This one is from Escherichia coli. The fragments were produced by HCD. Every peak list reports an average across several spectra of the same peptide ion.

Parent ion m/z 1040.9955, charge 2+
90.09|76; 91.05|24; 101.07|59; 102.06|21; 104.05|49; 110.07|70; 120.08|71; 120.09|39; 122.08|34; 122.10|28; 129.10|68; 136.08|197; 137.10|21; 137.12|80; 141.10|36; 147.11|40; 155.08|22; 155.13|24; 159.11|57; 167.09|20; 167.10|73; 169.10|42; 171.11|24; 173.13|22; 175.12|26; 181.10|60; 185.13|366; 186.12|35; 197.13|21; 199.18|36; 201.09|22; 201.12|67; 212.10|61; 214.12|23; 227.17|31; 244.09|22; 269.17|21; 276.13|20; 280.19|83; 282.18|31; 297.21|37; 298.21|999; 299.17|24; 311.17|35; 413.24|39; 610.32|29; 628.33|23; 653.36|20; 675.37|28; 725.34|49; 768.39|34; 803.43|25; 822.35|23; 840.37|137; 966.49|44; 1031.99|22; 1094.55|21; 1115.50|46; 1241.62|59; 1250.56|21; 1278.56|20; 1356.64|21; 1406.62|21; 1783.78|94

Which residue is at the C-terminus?
Arginine [R].

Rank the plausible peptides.
LSNER(+10)DDFQYQYVDIR(+10) (0.99)

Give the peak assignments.
| m/z | ion |
|---|---|
| 185.13 | y1 |
| 298.21 | y2 |
| 413.24 | y3 |
| 675.37 | y5 |
| 803.43 | y6 |
| 966.49 | y7 |
| 1094.55 | y8 |
| 1241.62 | y9 |
| 1356.64 | y10 |
| 201.12 | b2 |
| 610.32 | b5 |
| 725.34 | b6 |
| 840.37 | b7 |
| 1115.50 | b9 |
| 1278.56 | b10 |
| 1406.62 | b11 |
| 1783.78 | b14 |
| 822.35 | b7-18 |
| 173.13 | a2 |
| 1250.56 | a10 |
| 1031.99 | precursor-18^2+ |
| 244.09 | internal NE |
| 276.13 | internal FQ |
| 101.07 | immonium Q |
| 102.06 | immonium E |
| 120.08 | immonium F |
| 136.08 | immonium Y |

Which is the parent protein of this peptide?
Glutaredoxin 1 (grxA, P68688), residues 24 to 39.